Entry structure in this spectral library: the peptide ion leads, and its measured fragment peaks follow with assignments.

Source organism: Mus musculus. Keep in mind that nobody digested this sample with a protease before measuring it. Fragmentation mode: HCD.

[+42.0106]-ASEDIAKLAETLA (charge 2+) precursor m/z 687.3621
110.072  16
120.081  34
123.081  20
129.103  40
136.062  16
136.076  31
142.123  17
145.061  20
162.022  18
179.049  55
184.074  95
184.170  100
187.145  31
199.072  15
201.088  21 = b2
203.140  34 = y2
213.088  18
215.140  24
215.176  52
217.083  22
234.178  20
256.191  16
257.199  27
272.186  17
278.187  49
284.125  18
286.202  31
308.092  40
312.120  22 = b3-18
316.195  50
332.110  69
445.158  55 = b4
525.305  18
543.315  17
558.242  33 = b5
596.342  16
629.279  23 = b6
870.459  23 = b8
941.496  18 = b9
1153.576  19 = b11-18
Confidence: almost certain, 99%

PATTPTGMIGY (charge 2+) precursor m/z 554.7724
104.054  18 = Imm-M
130.050  23
132.102  13
133.102  12
136.076  51 = Imm-Y
145.061  30
162.022  36
165.055  31
169.098  15 = b2
171.113  12
177.033  19
179.049  100
181.045  10
182.082  95 = y1
184.074  46
184.170  56
185.133  28
189.033  15
193.098  50
211.149  12
229.159  34
231.138  10
233.060  28
239.103  86 = y2
247.133  11
247.170  17
252.135  11 = b3-18
308.092  63
329.244  29
353.182  13 = b4-18
371.193  10 = b4
387.170  15 = internal PTGM
407.164  16
425.277  39
454.244  30
608.305  13 = b7-18
626.316  16 = b7
721.335  10
739.346  17 = b8-18
757.356  16 = b8
Confidence: almost certain, 99%

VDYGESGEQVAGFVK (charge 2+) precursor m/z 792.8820
129.103  15 = y1-18
130.050  15
132.045  34
136.076  100 = Imm-Y
145.061  18
147.113  17 = y1
150.055  12
162.022  14
179.049  48
184.074  61
187.072  14
188.038  10
189.033  12
215.103  24 = b2
221.092  20
225.103  12
246.182  15 = y2
251.103  17
269.093  45
274.104  11 = internal GES
301.159  31
305.114  14
308.092  45
323.186  15
342.174  27
343.129  62
350.135  14 = internal YGE
360.184  49
361.140  39
417.166  25
435.177  14
448.211  11
450.272  24 = y4
521.309  32 = y5
620.378  14 = y6
748.437  12 = y7
934.501  31 = y9
1021.533  57 = y10
1150.576  13 = y11
1207.598  31 = y12
Confidence: almost certain, 99%

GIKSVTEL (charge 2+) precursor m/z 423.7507
102.056  16 = Imm-E
120.081  45
129.103  63
130.050  10
132.102  100 = y1
143.118  71 = a2
171.113  13 = b2
184.074  5
186.124  9
187.108  5 = internal SV
197.129  23
203.103  7 = internal TE-28
213.087  6 = internal TE-18
221.129  5
231.098  18 = internal TE
234.178  5
243.134  54 = y2-18
260.197  7
270.109  5
270.679  8
283.177  17
315.203  5 = internal KSV
317.218  7
324.181  5
368.229  5 = b4-18
371.172  14
398.240  12
399.188  5
414.271  36
416.251  7 = internal KSVT
417.198  5 = internal SVTE
467.298  6 = b5-18
485.309  8 = b5
527.283  10
545.293  15
568.346  13 = b6-18
586.356  8 = b6
676.388  20 = y6
697.388  7 = b7-18
715.399  12 = b7
Confidence: almost certain, 98%